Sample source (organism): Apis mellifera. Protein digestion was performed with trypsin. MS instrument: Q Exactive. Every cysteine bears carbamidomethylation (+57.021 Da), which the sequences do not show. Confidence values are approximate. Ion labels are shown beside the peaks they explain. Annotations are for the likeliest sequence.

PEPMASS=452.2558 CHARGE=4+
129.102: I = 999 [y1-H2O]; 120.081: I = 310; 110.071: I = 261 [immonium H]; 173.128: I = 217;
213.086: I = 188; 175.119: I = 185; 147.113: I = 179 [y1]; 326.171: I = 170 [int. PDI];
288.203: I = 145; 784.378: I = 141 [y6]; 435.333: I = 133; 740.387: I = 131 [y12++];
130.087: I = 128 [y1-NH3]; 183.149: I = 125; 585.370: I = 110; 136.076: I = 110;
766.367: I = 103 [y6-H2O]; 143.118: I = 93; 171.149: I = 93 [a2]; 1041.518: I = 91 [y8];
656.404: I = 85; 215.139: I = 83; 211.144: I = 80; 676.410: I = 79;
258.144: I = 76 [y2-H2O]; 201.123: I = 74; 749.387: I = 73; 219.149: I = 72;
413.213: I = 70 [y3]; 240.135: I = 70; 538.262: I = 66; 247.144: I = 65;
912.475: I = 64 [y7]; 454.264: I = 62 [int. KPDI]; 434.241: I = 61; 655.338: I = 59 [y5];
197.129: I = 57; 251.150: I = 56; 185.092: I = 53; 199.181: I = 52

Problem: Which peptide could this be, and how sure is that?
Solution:
1) VVKPDIIEKEELHEK, 0.99